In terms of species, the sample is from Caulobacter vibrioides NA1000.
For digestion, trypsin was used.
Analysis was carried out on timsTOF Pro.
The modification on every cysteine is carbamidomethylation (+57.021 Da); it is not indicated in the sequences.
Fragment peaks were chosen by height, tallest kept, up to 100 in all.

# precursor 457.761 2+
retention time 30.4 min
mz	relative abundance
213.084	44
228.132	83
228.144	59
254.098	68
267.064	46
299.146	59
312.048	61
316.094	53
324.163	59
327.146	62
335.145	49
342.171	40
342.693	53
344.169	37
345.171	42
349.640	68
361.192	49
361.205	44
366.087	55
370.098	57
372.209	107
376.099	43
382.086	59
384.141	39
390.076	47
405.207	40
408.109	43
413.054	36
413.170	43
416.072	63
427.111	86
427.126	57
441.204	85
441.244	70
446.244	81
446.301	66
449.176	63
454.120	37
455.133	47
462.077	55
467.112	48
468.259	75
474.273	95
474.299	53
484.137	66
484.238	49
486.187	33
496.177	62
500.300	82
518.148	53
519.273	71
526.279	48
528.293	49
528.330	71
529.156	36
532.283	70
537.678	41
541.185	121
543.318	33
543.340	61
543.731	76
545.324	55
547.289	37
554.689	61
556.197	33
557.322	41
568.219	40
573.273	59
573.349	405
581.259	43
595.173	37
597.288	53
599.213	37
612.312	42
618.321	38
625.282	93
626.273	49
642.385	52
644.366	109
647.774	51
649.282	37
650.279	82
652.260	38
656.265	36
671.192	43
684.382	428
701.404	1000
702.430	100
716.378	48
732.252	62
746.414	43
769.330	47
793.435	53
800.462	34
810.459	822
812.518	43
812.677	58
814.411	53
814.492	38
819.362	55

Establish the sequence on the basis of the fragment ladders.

Precursor m/z = 457.761, charge = 2+, neutral mass = 913.507 Da.

Reading the y ions from the C-terminus, with water plus a proton (19.018) as the start:
y2 361.192: +342.174 = a gap that may be R + W (this step gives no order)
y3 474.273: +113.081 = L/I
y4 573.349: +99.076 = V
y5 701.404: +128.055 = Q
y6 800.462: +99.058 = V
Interval from the last y ion to the full peptide (MH+): 114.05 = N

The b ladder begins at 1.007 (a proton) and is read from the N-terminus:
b? 342.171: +341.164 = a stretch that the mass alone does not identify
b? 441.244: +99.073 = V
Subtracting water and the last b ion from MH+: 455.26 = a stretch that the mass alone does not identify

That gives NVQVL<gap 342.174>; these steps do not settle the rest. Any L could be I.

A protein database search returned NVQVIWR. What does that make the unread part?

342.174 = WR (calculated 342.180)
Whole peptide: calculated 913.513 Da, measured 913.507.

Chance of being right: 0.95
Peak annotations:
361.192 → y2
474.273 → y3
573.349 → y4
701.404 → y5
800.462 → y6
342.171 → b3
441.244 → b4
344.169 → y2-NH3
684.382 → y5-NH3
342.693 → y5-NH3++
324.163 → b3-H2O